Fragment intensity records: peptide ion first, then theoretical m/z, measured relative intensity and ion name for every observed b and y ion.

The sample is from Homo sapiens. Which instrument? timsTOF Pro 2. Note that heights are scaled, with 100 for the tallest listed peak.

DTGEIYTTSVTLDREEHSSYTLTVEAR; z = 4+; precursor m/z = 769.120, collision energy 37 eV
375.199[39] [y(3)]
403.146[73] [b(4)]
474.267[28] [y(4)]
516.230[30] [b(5)]
575.315[40] [y(5)]
632.320[41] [y(11) 2+]
679.293[30] [b(6)]
688.399[53] [y(6)]
780.341[22] [b(7)]
789.446[31] [y(7)]
839.413[58] [y(14) 2+]
841.399[55] [b(15) 2+]
896.927[46] [y(15) 2+]
952.510[44] [y(8)]
953.469[100] [y(16) 2+]
1003.993[33] [y(17) 2+]
1039.542[4] [y(9)]
1053.527[38] [y(18) 2+]
1097.043[29] [y(19) 2+]
1126.574[27] [y(10)]
1147.567[25] [y(20) 2+]
1198.090[62] [y(21) 2+]
1279.622[42] [y(22) 2+]

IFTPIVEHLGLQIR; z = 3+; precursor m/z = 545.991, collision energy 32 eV
175.119[3] [y(1)]
261.160[40] [b(2)]
362.207[24] [b(3)]
416.262[39] [y(3)]
418.759[45] [y(7) 2+]
483.280[35] [y(8) 2+]
529.346[29] [y(4)]
532.814[30] [y(9) 2+]
586.367[56] [y(5)]
589.356[29] [y(10) 2+]
637.883[100] [y(11) 2+]
688.406[87] [y(12) 2+]
699.451[55] [y(6)]
761.941[35] [y(13) 2+]
836.510[7] [y(7)]
937.514[26] [b(8)]
965.553[31] [y(8)]
1064.621[23] [y(9)]
1177.705[15] [y(10)]
1274.758[13] [y(11)]

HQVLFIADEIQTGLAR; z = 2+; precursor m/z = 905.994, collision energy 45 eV
246.156[56] [y(2)]
266.125[35] [b(2)]
359.240[33] [y(3)]
365.193[48] [b(3)]
416.262[15] [y(4)]
478.277[84] [b(4)]
517.309[56] [y(5)]
625.346[68] [b(5)]
645.368[42] [y(6)]
738.430[100] [b(6)]
758.452[45] [y(7)]
809.467[35] [b(7)]
887.495[42] [y(8)]
924.494[43] [b(8)]
1002.521[60] [y(9)]
1053.536[33] [b(9)]
1073.559[75] [y(10)]
1166.620[38] [b(10)]
1186.643[46] [y(11)]
1333.711[59] [y(12)]
1446.795[5] [y(13)]
1452.748[20] [b(13)]
1545.864[22] [y(14)]

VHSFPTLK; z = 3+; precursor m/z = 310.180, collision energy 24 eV
236.121[100] [b(4) 2+]
237.135[54] [b(2)]
260.197[65] [y(2)]
324.167[94] [b(3)]
361.245[82] [y(3)]
458.297[63] [y(4)]
471.235[59] [b(4)]
568.288[74] [b(5)]

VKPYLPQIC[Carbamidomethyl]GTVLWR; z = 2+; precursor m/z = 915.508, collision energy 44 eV
474.282[47] [y(3)]
488.287[100] [b(4)]
573.351[41] [y(4)]
601.371[89] [b(5)]
698.424[67] [b(6)]
731.420[33] [y(6)]
891.451[45] [y(7)]
1004.535[30] [y(8)]
1099.597[24] [b(9)]
1132.593[30] [y(9)]
1229.646[60] [y(10)]
1342.730[49] [y(11)]
1356.734[32] [b(12)]
1505.793[40] [y(12)]
1602.846[19] [y(13)]

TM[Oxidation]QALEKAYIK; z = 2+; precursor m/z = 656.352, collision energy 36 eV
249.090[62] [b(2)]
260.197[46] [y(2)]
377.149[100] [b(3)]
751.435[60] [y(6)]
864.519[60] [y(7)]
935.556[32] [y(8)]
1063.615[12] [y(9)]

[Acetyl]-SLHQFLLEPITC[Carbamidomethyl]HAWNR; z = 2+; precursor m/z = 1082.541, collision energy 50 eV
508.251[16] [b(4)]
655.320[57] [b(5)]
768.404[53] [b(6)]
1010.531[22] [b(8)]
1154.552[31] [y(9)]
1283.595[12] [y(10)]
1396.679[100] [y(11)]

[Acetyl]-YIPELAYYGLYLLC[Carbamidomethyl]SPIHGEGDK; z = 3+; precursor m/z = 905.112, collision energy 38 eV
262.140[100] [y(2)]
470.230[90] [y(9) 2+]
729.382[58] [b(6)]
801.403[52] [y(14) 2+]
829.914[91] [y(15) 2+]
1112.530[29] [b(9)]
1149.559[86] [y(20) 2+]
1198.088[90] [y(21) 2+]
1325.652[9] [y(12)]
1388.677[67] [b(11)]
1614.845[45] [b(13)]

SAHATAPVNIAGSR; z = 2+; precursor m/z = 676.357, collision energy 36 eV
296.135[51] [b(3)]
367.172[36] [b(4)]
390.210[100] [y(4)]
468.220[80] [b(5)]
503.294[49] [y(5)]
539.257[68] [b(6)]
617.337[41] [y(6)]
636.310[17] [b(7)]
716.405[51] [y(7)]
735.378[55] [b(8)]
813.458[47] [y(8)]
884.495[45] [y(9)]
985.543[30] [y(10)]
1056.580[64] [y(11)]

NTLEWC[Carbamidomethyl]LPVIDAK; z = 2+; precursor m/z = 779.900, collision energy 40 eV
329.182[79] [b(3)]
333.177[40] [y(3)]
446.261[33] [y(4)]
458.225[24] [b(4)]
545.329[30] [y(5)]
642.382[100] [y(6)]
644.304[23] [b(5)]
755.466[36] [y(7)]
804.334[28] [b(6)]
915.497[60] [y(8)]
917.419[28] [b(7)]
1014.471[25] [b(8)]
1101.576[32] [y(9)]
1113.540[9] [b(9)]
1226.624[21] [b(10)]
1230.619[30] [y(10)]
1343.703[27] [y(11)]

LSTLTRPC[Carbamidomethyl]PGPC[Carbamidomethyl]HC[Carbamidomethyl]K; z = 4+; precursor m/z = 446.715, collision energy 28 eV
307.143[44] [y(2)]
351.147[50] [y(5) 2+]
428.184[19] [y(7) 2+]
444.202[31] [y(3)]
604.233[42] [y(4)]
685.300[49] [y(11) 2+]
701.286[37] [y(5)]
741.842[100] [y(12) 2+]
758.307[41] [y(6)]
792.366[48] [y(13) 2+]
819.371[3] [b(14) 2+]
855.360[82] [y(7)]
1112.443[20] [y(9)]

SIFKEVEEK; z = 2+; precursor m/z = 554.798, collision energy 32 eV
348.192[17] [b(3)]
504.266[8] [y(4)]
605.329[15] [b(5)]
633.309[6] [y(5)]
761.404[35] [y(6)]
908.472[100] [y(7)]
1021.556[10] [y(8)]

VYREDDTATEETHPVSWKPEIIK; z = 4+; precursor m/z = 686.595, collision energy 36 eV
389.672[55] [b(6) 2+]
440.196[55] [b(7) 2+]
475.714[100] [b(8) 2+]
526.238[25] [b(9) 2+]
598.856[50] [y(10) 2+]
599.376[86] [y(5)]
663.310[67] [b(5)]
667.385[69] [y(11) 2+]
717.909[6] [y(12) 2+]
727.471[30] [y(6)]
774.334[52] [b(13) 2+]
778.337[44] [b(6)]
782.430[52] [y(13) 2+]
846.951[30] [y(14) 2+]
879.384[11] [b(7)]
897.475[37] [y(15) 2+]
915.911[41] [b(16) 2+]
950.421[36] [b(8)]
1000.583[30] [y(8)]
1051.469[47] [b(9)]
1180.512[31] [b(10)]
1196.704[44] [y(10)]

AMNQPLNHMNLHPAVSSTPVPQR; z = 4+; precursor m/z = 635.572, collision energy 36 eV
298.679[63] [y(5) 2+]
317.128[47] [b(3)]
400.230[77] [y(3)]
445.186[46] [b(4)]
499.299[44] [y(4)]
569.814[38] [y(11) 2+]
576.258[31] [b(10) 2+]
596.352[100] [y(5)]
638.344[44] [y(12) 2+]
697.399[41] [y(6)]
701.329[41] [b(12) 2+]
749.856[37] [b(13) 2+]
769.366[20] [b(7)]
784.431[38] [y(7)]
785.374[47] [b(14) 2+]
817.428[47] [y(15) 2+]
834.909[19] [b(15) 2+]
871.463[77] [y(8)]
878.424[24] [b(16) 2+]
885.957[33] [y(16) 2+]
970.532[42] [y(9)]
972.464[36] [b(18) 2+]
999.521[24] [y(18) 2+]
1041.569[26] [y(10)]
1048.047[26] [y(19) 2+]
1070.525[4] [b(20) 2+]
1112.076[21] [y(20) 2+]
1138.621[49] [y(11)]
1275.680[21] [y(12)]
1401.651[18] [b(12)]